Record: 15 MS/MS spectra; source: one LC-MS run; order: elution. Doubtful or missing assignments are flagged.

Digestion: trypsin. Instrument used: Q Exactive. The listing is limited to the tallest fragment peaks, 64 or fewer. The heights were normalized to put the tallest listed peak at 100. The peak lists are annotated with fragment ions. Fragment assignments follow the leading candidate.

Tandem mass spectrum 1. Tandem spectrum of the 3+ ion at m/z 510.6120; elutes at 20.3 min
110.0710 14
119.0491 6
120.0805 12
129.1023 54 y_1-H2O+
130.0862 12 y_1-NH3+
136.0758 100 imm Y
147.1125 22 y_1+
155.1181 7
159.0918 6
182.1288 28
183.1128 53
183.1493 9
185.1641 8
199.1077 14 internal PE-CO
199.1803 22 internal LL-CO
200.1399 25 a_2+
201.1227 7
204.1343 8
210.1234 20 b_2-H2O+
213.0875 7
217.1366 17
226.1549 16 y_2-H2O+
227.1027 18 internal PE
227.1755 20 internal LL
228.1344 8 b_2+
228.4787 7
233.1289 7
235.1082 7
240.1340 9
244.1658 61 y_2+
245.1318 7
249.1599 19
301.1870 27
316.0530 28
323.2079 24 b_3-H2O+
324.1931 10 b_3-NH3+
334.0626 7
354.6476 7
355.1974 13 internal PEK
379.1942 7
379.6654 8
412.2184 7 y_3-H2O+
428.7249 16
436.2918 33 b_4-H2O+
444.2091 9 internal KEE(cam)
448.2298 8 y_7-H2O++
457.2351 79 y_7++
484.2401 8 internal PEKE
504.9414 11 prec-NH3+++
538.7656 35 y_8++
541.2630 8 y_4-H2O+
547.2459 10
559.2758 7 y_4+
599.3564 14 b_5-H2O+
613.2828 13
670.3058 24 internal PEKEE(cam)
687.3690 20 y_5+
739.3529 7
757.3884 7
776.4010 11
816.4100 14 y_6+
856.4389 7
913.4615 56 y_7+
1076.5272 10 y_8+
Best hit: QVLLYPEKEE(cam)PK
P(correct): 0.40
Lower-ranked matches: QVLLYPEKE(cam)EPK (prob. 0.30); anything else (prob. 0.30)
Same sequence; the site is what is uncertain.

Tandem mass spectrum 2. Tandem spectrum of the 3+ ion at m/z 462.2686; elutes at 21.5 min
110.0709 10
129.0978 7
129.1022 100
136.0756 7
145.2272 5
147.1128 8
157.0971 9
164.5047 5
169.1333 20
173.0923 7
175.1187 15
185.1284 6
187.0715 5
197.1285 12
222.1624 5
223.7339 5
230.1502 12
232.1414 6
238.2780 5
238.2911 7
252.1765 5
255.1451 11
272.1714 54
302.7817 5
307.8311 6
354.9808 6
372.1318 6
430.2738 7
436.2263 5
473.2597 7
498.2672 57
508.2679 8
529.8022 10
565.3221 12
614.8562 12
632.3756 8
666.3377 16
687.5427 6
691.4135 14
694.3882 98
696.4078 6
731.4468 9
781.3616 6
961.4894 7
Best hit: unidentified

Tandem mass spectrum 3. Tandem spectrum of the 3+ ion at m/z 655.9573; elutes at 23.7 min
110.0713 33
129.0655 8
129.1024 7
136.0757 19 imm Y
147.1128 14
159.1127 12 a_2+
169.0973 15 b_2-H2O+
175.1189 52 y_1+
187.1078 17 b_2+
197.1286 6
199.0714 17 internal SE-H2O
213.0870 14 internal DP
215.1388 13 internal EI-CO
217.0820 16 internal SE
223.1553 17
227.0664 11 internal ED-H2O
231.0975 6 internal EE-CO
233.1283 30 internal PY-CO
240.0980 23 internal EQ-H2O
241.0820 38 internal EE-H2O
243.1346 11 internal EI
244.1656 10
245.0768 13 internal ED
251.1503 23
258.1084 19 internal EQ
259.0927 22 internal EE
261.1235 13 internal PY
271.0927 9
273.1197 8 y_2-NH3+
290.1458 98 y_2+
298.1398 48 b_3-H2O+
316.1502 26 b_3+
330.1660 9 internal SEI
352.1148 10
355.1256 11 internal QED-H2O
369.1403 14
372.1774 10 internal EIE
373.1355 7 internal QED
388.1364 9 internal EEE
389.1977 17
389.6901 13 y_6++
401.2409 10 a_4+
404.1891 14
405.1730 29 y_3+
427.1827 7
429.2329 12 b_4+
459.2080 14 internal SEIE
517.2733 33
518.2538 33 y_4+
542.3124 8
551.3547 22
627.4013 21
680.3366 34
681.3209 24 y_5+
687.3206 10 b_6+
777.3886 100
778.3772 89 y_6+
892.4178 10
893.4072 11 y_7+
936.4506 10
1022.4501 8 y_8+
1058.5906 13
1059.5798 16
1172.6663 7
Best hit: VSEIEEEQEDPYLN(deam)DR
P(correct): 0.90

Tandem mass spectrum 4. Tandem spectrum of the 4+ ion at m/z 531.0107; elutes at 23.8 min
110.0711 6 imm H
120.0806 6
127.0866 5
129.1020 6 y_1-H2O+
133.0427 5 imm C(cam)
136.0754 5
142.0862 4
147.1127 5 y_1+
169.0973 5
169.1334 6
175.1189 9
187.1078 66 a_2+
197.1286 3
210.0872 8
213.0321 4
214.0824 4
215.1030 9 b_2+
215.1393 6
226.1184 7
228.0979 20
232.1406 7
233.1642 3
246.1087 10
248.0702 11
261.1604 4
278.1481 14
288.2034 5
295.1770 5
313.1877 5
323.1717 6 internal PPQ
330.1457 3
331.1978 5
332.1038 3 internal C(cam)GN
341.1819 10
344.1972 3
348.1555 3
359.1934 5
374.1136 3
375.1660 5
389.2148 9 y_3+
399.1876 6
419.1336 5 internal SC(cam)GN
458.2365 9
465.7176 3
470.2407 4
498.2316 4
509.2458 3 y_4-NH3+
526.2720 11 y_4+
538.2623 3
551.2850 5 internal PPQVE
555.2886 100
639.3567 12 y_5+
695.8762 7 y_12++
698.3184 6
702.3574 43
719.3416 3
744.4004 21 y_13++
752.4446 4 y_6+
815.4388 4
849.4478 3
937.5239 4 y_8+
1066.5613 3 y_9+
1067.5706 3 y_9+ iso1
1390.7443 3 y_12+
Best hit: DVSC(cam)GNPPQVENAIIHNQK via the M+1 peak
P(correct): 0.99

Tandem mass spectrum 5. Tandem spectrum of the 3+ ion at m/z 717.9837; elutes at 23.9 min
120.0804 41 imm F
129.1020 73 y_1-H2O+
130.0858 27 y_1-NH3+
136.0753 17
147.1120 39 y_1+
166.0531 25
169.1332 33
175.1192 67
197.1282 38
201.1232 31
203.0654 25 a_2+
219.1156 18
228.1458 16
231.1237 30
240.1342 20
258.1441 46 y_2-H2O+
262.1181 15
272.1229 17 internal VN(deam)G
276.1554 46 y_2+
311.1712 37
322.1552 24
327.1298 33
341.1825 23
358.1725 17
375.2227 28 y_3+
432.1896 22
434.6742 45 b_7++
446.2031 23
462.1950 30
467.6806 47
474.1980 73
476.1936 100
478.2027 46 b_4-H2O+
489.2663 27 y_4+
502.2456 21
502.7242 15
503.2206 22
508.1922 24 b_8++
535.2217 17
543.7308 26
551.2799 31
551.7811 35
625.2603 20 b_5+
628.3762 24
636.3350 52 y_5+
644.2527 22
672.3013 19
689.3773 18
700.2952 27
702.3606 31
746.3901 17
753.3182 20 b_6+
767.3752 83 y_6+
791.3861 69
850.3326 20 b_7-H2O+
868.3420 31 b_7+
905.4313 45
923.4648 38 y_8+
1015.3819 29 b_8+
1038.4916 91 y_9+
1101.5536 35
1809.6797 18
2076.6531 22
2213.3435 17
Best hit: DDKHEQDM(ox)VN(deam)GVMFNVEK
P(correct): 0.90

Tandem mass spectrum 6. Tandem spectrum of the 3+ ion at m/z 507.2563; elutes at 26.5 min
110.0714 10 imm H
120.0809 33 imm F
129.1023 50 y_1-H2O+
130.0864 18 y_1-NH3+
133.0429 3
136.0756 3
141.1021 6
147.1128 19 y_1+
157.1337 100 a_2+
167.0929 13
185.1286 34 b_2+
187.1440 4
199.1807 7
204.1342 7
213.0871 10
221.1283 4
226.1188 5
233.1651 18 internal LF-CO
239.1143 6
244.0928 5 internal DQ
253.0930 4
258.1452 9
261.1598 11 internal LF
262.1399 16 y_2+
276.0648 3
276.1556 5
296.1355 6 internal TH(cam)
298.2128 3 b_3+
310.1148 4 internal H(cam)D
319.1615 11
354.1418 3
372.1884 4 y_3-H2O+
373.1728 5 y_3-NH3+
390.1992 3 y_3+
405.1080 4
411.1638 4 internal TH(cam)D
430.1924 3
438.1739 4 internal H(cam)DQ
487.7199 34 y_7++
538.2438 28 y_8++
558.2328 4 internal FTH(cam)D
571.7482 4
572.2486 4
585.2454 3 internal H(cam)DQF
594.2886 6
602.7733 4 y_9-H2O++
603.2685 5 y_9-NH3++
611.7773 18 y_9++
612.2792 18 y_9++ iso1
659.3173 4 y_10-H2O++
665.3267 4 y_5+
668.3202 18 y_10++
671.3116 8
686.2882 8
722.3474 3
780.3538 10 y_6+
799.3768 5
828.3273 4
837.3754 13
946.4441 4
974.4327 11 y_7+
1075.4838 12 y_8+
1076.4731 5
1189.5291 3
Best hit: ALLFTH(cam)DQFQDK
P(correct): 0.30
Lower-ranked matches: ALLFTHD(cam)QFQDK (prob. 0.15); ALLFTHDQFQD(cam)K (prob. 0.05); anything else (prob. 0.50)
Same sequence; the site is what is uncertain.

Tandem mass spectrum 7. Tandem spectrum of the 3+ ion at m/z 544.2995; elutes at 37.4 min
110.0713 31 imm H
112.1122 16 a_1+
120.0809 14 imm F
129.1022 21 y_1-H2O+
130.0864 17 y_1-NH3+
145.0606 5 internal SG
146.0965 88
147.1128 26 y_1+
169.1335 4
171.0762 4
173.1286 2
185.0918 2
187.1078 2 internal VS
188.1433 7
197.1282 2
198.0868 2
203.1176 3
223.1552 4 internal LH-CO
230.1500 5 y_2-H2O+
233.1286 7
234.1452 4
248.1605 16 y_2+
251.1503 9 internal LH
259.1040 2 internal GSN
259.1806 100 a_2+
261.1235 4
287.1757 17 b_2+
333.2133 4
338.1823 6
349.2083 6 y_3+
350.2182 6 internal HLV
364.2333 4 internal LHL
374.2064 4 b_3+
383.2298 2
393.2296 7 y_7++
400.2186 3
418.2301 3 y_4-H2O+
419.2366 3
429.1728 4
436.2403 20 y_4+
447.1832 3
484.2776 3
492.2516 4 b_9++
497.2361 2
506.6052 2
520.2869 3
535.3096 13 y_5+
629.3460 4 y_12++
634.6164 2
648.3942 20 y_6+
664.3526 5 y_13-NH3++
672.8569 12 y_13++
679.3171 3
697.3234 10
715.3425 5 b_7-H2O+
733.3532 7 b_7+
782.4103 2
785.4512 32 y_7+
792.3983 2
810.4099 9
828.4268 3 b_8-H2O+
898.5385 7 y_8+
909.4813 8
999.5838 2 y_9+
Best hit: (+26)-LFSGSNTLHLVSTTK
P(correct): 0.85
Lower-ranked matches: anything else (prob. 0.15)

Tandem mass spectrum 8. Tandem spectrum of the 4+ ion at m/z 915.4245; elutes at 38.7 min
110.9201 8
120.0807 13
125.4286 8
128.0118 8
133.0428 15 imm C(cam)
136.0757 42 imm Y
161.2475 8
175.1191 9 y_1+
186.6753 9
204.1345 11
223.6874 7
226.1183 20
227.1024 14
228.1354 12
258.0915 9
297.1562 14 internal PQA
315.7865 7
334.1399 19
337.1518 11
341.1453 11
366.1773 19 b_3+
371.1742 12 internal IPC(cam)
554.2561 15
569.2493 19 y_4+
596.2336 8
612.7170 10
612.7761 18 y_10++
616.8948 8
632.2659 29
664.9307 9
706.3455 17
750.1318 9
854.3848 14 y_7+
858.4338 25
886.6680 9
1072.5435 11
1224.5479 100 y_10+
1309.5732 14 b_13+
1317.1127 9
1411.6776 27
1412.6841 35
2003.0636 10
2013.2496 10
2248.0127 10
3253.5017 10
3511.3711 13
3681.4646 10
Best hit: LDHGQDTEVDGAAC(cam)AGLVQPQASIPC(cam)IVADC(cam)AYR via the M+1 peak
P(correct): 0.60
Lower-ranked matches: anything else (prob. 0.40)

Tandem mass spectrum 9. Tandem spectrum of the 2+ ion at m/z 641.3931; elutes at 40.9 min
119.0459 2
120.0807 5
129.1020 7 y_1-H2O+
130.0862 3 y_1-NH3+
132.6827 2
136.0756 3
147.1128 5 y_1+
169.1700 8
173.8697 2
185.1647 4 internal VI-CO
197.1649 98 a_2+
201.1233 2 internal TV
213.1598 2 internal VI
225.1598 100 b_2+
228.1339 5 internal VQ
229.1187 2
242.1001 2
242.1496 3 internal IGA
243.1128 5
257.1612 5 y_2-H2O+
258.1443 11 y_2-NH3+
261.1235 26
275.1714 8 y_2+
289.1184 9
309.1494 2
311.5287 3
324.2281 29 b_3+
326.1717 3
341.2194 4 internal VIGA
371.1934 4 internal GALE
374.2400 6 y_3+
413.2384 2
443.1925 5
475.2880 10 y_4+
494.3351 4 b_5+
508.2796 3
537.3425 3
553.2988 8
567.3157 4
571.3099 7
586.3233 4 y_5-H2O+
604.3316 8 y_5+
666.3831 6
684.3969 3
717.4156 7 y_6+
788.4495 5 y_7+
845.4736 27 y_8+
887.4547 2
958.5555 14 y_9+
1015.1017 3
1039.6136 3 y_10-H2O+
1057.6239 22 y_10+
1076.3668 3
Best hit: (+26)-VVVIGALETVQK
P(correct): 0.80
Lower-ranked matches: anything else (prob. 0.20)

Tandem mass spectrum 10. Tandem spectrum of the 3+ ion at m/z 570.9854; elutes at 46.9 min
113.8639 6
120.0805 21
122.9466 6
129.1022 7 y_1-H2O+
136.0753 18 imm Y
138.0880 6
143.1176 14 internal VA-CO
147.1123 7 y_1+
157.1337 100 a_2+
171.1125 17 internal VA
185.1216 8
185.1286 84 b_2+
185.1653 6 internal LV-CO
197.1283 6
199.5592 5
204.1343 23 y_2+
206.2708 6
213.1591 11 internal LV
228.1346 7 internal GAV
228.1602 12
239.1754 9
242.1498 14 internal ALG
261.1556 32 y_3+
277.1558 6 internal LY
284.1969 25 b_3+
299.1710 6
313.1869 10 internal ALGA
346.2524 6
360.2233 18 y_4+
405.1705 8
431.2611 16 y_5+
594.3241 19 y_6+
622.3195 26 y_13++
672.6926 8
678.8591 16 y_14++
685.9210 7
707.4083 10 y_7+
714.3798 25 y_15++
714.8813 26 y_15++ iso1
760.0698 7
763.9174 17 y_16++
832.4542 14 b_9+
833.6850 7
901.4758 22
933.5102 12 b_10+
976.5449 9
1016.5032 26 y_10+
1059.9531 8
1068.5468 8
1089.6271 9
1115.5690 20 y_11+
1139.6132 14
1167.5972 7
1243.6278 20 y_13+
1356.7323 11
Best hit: ALVALGAVDTALYAVGGK and a sodium ion in place of a proton (+21.982 Da), position not fixed by the fragments
P(correct): 0.90

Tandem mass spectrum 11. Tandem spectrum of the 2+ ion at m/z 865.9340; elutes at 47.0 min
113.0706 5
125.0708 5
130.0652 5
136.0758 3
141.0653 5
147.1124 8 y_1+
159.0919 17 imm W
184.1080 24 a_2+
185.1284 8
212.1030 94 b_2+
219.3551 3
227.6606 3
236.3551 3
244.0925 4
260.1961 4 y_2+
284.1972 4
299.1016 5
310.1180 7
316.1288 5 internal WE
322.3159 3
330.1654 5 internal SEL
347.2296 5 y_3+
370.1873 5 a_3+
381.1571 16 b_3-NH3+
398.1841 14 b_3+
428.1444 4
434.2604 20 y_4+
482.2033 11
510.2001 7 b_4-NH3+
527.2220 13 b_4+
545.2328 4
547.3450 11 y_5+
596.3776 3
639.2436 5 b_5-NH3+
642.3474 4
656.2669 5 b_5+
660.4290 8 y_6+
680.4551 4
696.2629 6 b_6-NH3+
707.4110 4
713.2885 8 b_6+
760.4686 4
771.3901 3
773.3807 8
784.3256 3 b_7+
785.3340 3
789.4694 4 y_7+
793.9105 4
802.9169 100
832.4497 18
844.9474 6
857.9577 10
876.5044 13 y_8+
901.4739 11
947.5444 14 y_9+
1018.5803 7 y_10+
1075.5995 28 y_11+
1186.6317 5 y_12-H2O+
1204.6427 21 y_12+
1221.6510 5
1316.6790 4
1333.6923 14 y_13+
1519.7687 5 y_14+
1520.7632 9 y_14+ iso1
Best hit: (+26)-ANWEEGAASELLSSLK
P(correct): 0.70
Lower-ranked matches: anything else (prob. 0.30)

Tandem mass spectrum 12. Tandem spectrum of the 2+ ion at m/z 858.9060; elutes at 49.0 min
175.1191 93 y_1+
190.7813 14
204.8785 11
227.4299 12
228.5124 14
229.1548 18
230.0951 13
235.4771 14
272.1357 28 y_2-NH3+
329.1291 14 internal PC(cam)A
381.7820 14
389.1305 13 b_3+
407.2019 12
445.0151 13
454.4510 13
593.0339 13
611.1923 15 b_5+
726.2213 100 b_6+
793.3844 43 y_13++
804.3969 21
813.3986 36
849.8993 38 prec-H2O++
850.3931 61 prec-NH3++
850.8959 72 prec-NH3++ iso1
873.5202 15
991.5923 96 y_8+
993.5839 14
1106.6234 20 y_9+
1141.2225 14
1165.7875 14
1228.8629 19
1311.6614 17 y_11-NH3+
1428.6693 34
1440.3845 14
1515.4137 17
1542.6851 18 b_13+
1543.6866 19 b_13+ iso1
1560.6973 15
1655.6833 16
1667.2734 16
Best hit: MPC(cam)AEDYLSLILNR and a sodium ion in place of a proton (+21.982 Da), position not fixed by the fragments
P(correct): 0.40
Lower-ranked matches: anything else (prob. 0.60)

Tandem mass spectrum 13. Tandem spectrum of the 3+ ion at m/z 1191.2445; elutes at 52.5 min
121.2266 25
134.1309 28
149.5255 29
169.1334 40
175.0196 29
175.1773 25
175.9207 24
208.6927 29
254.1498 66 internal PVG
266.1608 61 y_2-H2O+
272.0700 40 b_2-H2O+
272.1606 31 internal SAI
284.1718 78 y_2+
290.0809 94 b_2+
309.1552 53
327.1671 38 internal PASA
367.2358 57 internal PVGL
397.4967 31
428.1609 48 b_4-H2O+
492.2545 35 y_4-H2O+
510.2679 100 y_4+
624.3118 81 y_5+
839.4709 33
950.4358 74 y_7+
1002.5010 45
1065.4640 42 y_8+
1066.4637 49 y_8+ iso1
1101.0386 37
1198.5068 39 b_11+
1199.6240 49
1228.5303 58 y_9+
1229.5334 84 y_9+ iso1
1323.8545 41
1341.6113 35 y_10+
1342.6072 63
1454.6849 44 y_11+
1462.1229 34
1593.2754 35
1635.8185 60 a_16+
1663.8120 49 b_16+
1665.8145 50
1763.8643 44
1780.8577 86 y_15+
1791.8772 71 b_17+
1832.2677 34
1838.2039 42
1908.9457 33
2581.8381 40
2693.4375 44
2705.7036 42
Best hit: EC(cam)VGFGAVQEVPVGLVQPASAILYDYYNPEHK with a sodium ion in place of a proton (+21.982 Da) (unlocalised)
P(correct): 0.40
Lower-ranked matches: anything else (prob. 0.60)

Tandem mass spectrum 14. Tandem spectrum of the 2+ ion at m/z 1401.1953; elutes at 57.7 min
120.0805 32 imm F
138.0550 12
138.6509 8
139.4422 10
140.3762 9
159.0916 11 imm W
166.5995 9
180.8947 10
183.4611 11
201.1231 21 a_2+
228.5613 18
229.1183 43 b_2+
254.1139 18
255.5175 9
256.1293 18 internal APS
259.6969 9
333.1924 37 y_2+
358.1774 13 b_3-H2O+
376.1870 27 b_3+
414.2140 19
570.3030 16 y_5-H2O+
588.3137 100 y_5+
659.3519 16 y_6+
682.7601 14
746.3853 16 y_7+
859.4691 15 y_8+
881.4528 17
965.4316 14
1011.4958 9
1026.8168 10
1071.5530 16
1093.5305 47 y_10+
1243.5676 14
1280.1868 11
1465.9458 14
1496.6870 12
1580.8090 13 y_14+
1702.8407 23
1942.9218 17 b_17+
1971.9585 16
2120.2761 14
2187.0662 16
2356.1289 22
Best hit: EVFAPSSIFQDNFLIPDISAPGTWK and a sodium ion in place of a proton (+21.982 Da), position not fixed by the fragments
P(correct): 0.40
Lower-ranked matches: anything else (prob. 0.60)

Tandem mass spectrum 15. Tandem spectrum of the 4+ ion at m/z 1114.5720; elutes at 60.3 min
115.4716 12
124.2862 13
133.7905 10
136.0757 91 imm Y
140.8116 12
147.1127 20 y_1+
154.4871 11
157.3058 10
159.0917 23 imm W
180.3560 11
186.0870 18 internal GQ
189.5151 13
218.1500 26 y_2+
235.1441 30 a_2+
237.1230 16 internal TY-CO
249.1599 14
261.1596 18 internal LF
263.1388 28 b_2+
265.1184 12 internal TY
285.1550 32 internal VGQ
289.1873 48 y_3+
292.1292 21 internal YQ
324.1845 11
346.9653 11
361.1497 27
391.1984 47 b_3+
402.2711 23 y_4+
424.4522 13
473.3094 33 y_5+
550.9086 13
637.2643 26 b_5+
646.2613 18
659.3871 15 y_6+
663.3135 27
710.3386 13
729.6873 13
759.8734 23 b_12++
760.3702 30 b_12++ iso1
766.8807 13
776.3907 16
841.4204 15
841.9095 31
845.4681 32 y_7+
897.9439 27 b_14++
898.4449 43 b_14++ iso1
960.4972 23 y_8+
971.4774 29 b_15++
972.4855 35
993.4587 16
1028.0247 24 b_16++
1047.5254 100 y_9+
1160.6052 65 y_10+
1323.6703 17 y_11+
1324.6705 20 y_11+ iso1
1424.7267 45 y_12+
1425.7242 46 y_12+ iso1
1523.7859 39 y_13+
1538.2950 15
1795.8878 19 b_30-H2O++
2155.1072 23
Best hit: VYQMDVQQELQRYLFLVGQVYN(deam)TLVTYISDWWALAAK via the M+2 peak
P(correct): 0.55
Lower-ranked matches: VYQMDVQQELQRYLFLVGQVYNTLVTYISDWWALAAK via the M+3 peak (prob. 0.20); VYQMDVQQELQRYLFLVGQ(deam)VYNTLVTYISDWWALAAK via the M+2 peak (prob. 0.15)
The extra dalton could be deamidation or an isotope peak.